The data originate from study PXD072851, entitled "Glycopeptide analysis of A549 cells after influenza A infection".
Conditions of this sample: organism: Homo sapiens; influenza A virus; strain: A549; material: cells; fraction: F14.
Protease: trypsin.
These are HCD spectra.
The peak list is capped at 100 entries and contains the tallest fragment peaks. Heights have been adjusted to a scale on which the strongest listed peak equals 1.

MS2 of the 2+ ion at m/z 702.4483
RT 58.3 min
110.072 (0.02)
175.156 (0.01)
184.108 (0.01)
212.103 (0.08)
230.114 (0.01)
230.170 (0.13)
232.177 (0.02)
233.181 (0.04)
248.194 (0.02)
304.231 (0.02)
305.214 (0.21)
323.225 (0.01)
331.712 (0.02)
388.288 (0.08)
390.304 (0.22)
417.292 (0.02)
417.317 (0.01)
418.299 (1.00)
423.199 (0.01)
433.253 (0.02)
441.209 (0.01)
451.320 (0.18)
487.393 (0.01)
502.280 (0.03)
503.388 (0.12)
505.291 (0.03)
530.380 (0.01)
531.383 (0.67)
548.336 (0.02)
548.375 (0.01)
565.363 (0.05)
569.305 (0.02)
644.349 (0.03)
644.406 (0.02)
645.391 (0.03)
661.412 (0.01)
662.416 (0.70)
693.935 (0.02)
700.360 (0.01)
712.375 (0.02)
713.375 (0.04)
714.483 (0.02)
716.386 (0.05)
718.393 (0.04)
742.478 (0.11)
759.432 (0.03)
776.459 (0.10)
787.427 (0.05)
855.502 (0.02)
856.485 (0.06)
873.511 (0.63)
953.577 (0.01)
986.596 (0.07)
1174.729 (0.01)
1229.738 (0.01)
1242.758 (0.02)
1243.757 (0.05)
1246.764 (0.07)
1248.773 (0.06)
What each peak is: 451.320 [y1], 565.363 [y2], 662.416 [y3], 776.459 [y4], 873.511 [y5], 986.596 [y6], 418.299 [b1], 531.383 [b2], 742.478 [b4], 953.577 [b6], 548.336 [y2-17], 644.406 [y3-18], 645.391 [y3-17], 759.432 [y4-17], 856.485 [y5-17], 390.304 [a1], 503.388 [a2], 714.483 [a4], 693.935 [precursor-17^2], 184.108 [internal PN-28], 212.103 [internal PN], 423.199 [internal PNPN], 305.214 [cleaved tag]
Putative peptide: [+304.2071]-LIPNPNK[+304.2071] (confident)
Formula: C52[13C]14H112N12[15N]4O16; Theoretical neutral mass: 1402.8793 Da; Mass error: +1.9 ppm; Matched intensity: 81%; Backbone bonds with an ion: 6 of 6; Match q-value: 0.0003; Source protein: Ribonuclease P protein subunit p38 (RPP38, P78345); Protein positions: 264-270; Taxon: Homo sapiens